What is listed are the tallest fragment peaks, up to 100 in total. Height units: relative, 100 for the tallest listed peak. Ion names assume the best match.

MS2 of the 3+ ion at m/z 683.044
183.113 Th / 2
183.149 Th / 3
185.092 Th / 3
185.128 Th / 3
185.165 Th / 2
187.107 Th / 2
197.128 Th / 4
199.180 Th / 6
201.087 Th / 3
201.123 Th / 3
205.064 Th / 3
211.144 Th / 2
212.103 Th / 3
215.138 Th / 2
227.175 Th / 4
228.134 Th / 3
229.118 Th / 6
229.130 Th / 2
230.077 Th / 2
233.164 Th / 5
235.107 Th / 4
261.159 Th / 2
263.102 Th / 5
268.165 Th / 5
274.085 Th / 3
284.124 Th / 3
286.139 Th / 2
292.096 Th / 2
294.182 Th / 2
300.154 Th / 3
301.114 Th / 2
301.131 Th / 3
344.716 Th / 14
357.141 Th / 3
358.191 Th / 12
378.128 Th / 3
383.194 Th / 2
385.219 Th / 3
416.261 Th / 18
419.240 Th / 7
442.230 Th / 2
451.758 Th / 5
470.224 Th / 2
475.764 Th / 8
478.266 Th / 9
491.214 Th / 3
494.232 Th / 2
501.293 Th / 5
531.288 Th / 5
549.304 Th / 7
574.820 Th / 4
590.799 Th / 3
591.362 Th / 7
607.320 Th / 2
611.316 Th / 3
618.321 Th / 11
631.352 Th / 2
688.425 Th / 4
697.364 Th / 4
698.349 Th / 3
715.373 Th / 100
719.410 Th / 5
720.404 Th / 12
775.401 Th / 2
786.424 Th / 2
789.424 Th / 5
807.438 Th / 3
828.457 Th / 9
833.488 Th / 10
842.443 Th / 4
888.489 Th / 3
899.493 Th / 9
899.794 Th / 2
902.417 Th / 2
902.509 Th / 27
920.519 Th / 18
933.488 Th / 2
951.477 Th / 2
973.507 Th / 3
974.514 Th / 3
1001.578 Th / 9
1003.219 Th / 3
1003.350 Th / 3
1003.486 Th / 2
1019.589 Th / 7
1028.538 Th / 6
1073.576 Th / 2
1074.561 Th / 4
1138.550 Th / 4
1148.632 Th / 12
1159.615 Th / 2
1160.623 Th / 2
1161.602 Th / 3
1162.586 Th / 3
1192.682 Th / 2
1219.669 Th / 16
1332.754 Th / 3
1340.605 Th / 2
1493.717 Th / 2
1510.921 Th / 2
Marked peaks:
y4: 416.261
y5 +D: 531.288
y6 +S: 618.321
y7 +P: 715.373
y7^2: 358.191
y8 +L: 828.457
y9 +A: 899.493
y10 +E: 1028.538
b2 +LL: 227.175
b6: 591.362
b7 +E: 720.404
b8 +L: 833.488
b9 +S: 920.519
b10 +V: 1019.589
b11 +E: 1148.632
b11^2: 574.820
b12 +A: 1219.669
b13 +L: 1332.754
y2-NH3: 229.130
y7-H2O: 697.364
y7-NH3: 698.349
b9-H2O: 902.509
b9-H2O^2: 451.758
b10-H2O: 1001.578
b10-H2O^2: 501.293
b16-H2O^2: 807.438
a2: 199.180
int(LS-H2O): 183.113
int(LP-CO): 183.149
int(PS): 185.092
int(LA): 185.128
int(SV): 187.107
int(EA): 201.087
int(LS): 201.123
int(LP): 211.144
int(VE): 229.118
int(GVE): 286.139
int(VEA): 300.154
int(PSDG): 357.141
int(PSDGI): 470.224
Top candidate: LLAHGVELSVEALPSDGIAR
Certainty: 0.99
Modifications: none; Elemental formula: C90H151N25O29; Share of listed intensity explained: 65%; Bond coverage: 12 of 19; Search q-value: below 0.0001; Source protein: S-adenosylmethionine:tRNA ribosyltransferase-isomerase (queA, Q8KEY7); Residues: 105-124

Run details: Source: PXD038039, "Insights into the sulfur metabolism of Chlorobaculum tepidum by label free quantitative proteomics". Sampled organism(s): Chlorobaculum tepidum TLS. Sample conditions: material: whole cell lysate; time: 40 hours post incubation. Digestion: trypsin. Precursors were fragmented using HCD.